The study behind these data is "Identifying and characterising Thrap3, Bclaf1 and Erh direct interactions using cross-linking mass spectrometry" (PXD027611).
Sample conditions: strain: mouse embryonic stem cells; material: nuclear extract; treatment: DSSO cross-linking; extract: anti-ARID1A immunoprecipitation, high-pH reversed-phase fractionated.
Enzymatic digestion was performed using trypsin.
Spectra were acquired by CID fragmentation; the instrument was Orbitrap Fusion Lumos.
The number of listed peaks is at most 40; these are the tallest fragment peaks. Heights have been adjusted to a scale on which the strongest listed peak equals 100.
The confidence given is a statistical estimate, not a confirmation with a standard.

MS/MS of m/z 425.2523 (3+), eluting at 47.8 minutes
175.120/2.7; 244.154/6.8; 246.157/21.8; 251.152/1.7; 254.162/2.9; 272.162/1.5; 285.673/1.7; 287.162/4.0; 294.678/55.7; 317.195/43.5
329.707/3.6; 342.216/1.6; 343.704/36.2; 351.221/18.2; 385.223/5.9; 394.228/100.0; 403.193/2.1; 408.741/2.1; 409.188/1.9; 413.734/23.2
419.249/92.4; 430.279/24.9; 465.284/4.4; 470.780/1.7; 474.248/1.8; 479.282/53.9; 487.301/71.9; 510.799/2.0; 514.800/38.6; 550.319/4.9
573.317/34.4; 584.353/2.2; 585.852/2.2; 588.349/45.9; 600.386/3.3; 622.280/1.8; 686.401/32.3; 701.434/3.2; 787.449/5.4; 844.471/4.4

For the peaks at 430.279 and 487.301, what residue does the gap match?
The difference is 57.022, which corresponds to glycine (G), residue mass 57.021.

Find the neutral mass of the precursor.
The neutral mass is 1272.735 Da, from (m/z − 1.00728) × 3.

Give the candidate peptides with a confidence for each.
RPYGVITGLAAR (99%)

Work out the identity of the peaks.
175.120 y1; 246.157 y2; 317.195 y3; 430.279 y4; 487.301 y5; 244.154 y5(2+); 588.349 y6; 294.678 y6(2+); 701.434 y7; 351.221 y7(2+); 510.799 y10(2+); 254.162 b2; 474.248 b4; 573.317 b5; 287.162 b5(2+); 686.401 b6; 343.704 b6(2+); 787.449 b7; 394.228 b7(2+); 844.471 b8; 479.282 b9(2+); 514.800 b10(2+); 550.319 b11(2+); 285.673 y6-18(2+); 342.216 y7-18(2+); 385.223 b7-18(2+); 413.734 b8-18(2+); 419.249 p-18(3+); 272.162 int ITG

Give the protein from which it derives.
UAP56-interacting factor (Fyttd1, Q91Z49), residues 96 to 107.

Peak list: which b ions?
b2, b4, b5, b6, b7, b8, b9, b10 and b11.